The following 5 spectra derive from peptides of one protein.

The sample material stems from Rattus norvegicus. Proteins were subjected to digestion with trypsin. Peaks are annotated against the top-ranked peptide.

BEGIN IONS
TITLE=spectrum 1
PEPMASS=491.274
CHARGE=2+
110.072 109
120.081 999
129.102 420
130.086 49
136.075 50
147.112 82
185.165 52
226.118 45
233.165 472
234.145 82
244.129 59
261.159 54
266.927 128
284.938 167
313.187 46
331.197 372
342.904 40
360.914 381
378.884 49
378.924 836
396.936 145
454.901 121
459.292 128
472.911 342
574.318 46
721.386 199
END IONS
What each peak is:
y1: 147.11
y2: 234.15
y3: 331.20
y4: 459.29
y5: 574.32
y6: 721.39
b2: 261.16
y1-H2O: 129.10
y1-NH3: 130.09
y3-H2O: 313.19
a2: 233.17
int(DK): 244.13
imm. F: 120.08
Ranking:
1) FIFDKPSK, probability 99%

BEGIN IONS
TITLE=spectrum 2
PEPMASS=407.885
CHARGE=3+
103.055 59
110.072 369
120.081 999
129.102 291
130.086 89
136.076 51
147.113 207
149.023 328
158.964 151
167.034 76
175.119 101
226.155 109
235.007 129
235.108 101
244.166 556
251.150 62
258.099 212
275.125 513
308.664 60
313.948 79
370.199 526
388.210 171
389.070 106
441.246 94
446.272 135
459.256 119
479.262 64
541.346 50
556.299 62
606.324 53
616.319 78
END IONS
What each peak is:
y1: 147.11
y2: 244.17
y5: 459.26
y6: 606.32
b2: 275.13
b3: 388.21
b4++: 251.15
b5: 616.32
b5++: 308.66
y1-H2O: 129.10
y1-NH3: 130.09
y2-H2O: 226.16
y5-H2O: 441.25
b3-H2O: 370.20
int(HLLD): 479.26
imm. H: 110.07
imm. F: 120.08
Ranking:
1) HHLLDFGGTPK, probability 99%

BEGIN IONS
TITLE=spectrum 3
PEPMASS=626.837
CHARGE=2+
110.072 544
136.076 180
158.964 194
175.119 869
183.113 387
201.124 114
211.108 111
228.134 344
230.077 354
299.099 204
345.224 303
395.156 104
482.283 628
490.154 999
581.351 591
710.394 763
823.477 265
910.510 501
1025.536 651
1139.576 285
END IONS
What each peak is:
y1: 175.12
y3: 345.22
y4: 482.28
y5: 581.35
y6: 710.39
y7: 823.48
y8: 910.51
y9: 1025.54
y10: 1139.58
b2: 228.13
b2-NH3: 211.11
int(SL-H2O): 183.11
int(SL): 201.12
int(ND): 230.08
imm. H: 110.07
Ranking:
1) INDSLEVHAVR, probability 99%

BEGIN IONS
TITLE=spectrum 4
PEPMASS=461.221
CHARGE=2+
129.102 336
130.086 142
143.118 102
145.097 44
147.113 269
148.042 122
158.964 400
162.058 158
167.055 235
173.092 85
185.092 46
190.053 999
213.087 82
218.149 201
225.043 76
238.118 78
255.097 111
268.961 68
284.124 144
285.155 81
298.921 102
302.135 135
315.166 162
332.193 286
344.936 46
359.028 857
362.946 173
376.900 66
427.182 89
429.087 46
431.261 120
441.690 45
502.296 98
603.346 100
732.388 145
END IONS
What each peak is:
y1: 147.11
y2: 218.15
y3: 332.19
y4: 431.26
y5: 502.30
y6: 603.35
y7: 732.39
b1: 190.05
y1-H2O: 129.10
y1-NH3: 130.09
y3-NH3: 315.17
b2-CH4SO: 255.10
b4-CH4SO: 427.18
a1: 162.06
int(TA-CO): 145.10
int(TA): 173.09
int(ETA-H2O): 284.12
int(AVN): 285.16
int(ETA): 302.14
Ranking:
1) [Acetyl]-M[Oxidation]ETAVNAK, probability 99%

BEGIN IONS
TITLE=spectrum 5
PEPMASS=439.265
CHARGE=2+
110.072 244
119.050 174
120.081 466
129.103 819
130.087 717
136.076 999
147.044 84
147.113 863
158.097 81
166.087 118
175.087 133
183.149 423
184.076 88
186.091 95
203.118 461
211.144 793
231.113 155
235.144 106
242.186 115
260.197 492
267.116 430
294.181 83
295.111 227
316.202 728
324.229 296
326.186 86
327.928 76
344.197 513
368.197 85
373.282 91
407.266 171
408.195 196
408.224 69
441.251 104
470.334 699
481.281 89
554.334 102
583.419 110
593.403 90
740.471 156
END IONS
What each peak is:
y1: 147.11
y2: 260.20
y3: 373.28
y4: 470.33
y5: 583.42
b2: 295.11
b3: 408.20
y1-H2O: 129.10
y1-NH3: 130.09
y2-H2O: 242.19
b2-CH4SO: 231.11
b3-CH4SO: 344.20
b4-CH4SO: 441.25
b5-CH4SO: 554.33
a2: 267.12
precursor-CH4SO++: 407.27
int(IPL): 324.23
imm. F: 120.08
Ranking:
1) M[Oxidation]FIPLLK, probability 99%

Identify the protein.
S-acyl fatty acid synthase thioesterase, medium chain (Olah, P08635).

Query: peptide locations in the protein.
METAVNAK (1-8), INDSLEVHAVR (49-59), HHLLDFGGTPK (154-164), MFIPLLK (175-181), FIFDKPSK (190-197).

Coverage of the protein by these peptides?
Coverage 17% (45/263 residues).